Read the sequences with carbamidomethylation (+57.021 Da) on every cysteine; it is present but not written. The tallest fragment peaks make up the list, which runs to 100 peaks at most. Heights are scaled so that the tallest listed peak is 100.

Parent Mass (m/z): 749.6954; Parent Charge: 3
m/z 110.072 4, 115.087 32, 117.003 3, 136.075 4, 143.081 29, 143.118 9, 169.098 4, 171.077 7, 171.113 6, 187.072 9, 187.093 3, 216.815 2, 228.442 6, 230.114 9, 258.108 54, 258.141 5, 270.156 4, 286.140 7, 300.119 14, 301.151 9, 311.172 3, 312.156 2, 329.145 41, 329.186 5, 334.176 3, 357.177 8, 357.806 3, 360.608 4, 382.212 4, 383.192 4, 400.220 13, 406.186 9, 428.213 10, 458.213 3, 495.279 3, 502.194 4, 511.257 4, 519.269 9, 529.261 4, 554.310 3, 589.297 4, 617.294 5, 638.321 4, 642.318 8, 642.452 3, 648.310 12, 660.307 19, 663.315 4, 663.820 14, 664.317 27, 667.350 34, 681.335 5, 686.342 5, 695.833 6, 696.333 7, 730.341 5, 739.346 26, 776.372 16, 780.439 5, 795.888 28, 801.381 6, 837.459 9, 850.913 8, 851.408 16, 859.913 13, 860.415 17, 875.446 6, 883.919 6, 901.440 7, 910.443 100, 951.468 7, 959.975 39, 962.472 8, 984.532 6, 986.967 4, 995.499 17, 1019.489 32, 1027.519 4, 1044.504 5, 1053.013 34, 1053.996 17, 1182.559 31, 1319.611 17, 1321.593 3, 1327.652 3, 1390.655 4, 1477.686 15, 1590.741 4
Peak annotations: {"imm. H": 110.072, "a2": 115.087, "imm. Y": 136.075, "b2": 143.081, "int(AV-CO)": 143.118, "int(AV)": 171.113, "int(AD)": 187.072, "a3": 230.114, "b3": 258.108, "int(DAV)": 286.140, "a4": 301.151, "b4": 329.145, "int(VQE)": 357.177, "a5": 400.220, "y3": 406.186, "b5": 428.213, "b6-H2O": 511.257, "y4": 519.269, "b6": 529.261, "y5": 648.310, "y11²⁺": 660.307, "y12²⁺": 695.833, "y12²⁺ iso1": 696.333, "y13-H2O²⁺": 730.341, "y13²⁺": 739.346, "y6": 776.372, "y14²⁺": 795.888, "y15-H2O²⁺": 850.913, "y15-NH3²⁺": 851.408, "y15²⁺": 859.913, "y15²⁺ iso1": 860.415, "y7": 875.446, "y16-H2O²⁺": 901.440, "y16²⁺": 910.443, "y17-NH3²⁺": 951.468, "y17²⁺": 959.975, "y8": 962.472, "y18-NH3²⁺": 986.967, "y18²⁺": 995.499, "y9": 1019.489, "y19-NH3²⁺": 1044.504, "y19²⁺": 1053.013, "y10": 1182.559, "y11": 1319.611, "y12": 1390.655, "y13": 1477.686}
Top hit: AADAVTQISAHYGSVQEICAR, probability 99%
Modifications: only the fixed ones
Explained intensity: 74%
Bond coverage: 17 of 20
Measured neutral mass: 2246.064 Da
Order not fixed by the main ion series: C19-R21

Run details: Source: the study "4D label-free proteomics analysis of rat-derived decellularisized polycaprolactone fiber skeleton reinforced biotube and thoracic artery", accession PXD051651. organism=Rattus norvegicus. Sample details: material: decellularized polycaprolactone fiber reinforced biotube. The peptides come from proteins digested with trypsin. Instrument: Orbitrap Fusion; fragmentation: HCD.